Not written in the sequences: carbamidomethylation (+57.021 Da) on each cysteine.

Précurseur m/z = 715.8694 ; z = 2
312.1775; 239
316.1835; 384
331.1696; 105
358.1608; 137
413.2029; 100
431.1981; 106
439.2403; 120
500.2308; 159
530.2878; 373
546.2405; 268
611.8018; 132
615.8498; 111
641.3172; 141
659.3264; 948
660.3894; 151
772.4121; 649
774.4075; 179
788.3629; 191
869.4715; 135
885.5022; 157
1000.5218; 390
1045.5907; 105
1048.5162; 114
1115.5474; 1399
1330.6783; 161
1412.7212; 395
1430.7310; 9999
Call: TK[hydroxyisobutyryl]DDIIEFAHR
How sure: good
Alternative assignments: none
Formula: C63H99N17O21; Calculated mass: 1429.7201 Da; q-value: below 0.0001; Protein match: Protein disulfide-isomerase TMX3 (Tmx3, Q8BXZ1); Position in protein: 121-131; Taxon: Mus musculus; Observed mass: 1429.724 Da; Order not fixed by the main ion series: T1-K2, H10-R11
Peak labels: y2 312.1775; y4 530.2878; y7 885.5022; y8 1000.5218; y9 1115.5474; b2 316.1835; b4 546.2405; b5 659.3264; b6 772.4121; b8 1048.5162; b3-18 413.2029; b5-18 641.3172; p 1430.7310

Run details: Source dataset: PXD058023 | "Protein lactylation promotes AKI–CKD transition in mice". organism=Mus musculus. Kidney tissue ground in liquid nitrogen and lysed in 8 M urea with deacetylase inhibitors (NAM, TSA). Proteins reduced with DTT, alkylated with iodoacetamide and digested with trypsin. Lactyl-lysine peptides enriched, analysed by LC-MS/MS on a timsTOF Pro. Sample details: material: kidney. Proteolytic enzyme: trypsin. What were the spectra measured on? timsTOF Pro. Multiply charged fragments may be listed at their singly charged m/z, since the data were charge-deconvoluted.